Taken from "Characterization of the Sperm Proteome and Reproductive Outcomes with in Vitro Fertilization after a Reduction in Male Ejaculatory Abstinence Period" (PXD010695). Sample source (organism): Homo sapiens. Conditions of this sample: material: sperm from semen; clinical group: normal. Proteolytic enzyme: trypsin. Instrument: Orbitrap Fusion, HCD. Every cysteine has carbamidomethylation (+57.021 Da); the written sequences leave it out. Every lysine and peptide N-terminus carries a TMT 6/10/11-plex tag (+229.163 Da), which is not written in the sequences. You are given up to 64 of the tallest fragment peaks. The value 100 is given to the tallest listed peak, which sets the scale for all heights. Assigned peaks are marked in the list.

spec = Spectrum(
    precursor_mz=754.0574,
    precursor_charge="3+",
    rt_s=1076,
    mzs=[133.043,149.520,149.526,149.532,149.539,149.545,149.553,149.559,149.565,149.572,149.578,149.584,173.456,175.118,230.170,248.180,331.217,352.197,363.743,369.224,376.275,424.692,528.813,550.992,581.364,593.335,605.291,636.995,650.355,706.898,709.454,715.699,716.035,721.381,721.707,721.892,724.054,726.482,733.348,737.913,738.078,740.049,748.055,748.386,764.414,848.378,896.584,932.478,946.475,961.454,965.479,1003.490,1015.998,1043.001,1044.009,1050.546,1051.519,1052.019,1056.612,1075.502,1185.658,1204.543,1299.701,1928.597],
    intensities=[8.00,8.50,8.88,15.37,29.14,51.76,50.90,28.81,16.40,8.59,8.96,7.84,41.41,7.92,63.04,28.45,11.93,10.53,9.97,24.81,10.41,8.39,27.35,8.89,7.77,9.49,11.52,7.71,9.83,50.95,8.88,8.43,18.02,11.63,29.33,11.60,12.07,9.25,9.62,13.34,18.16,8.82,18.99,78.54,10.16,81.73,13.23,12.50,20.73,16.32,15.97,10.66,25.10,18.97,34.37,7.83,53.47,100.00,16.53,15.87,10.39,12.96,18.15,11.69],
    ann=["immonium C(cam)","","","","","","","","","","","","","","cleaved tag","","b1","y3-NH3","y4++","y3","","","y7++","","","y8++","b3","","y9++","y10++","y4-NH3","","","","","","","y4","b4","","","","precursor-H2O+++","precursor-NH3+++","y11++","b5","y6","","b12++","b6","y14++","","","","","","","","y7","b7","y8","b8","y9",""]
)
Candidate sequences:
1. TCNQDLNECGLKPRP - almost certain
Chemical formula: C88[13C]8H160N26[15N]2O30S2 | Precursor mass error: -0.1 ppm | Matched intensity: 44% | Backbone bonds with an ion: 10 of 14 | From protein: Nephronectin (NPNT, Q6UXI9) | Specificity: one end was not made by the enzyme | Order not fixed by the main ion series: C2-N3, G10-L11, P13-P15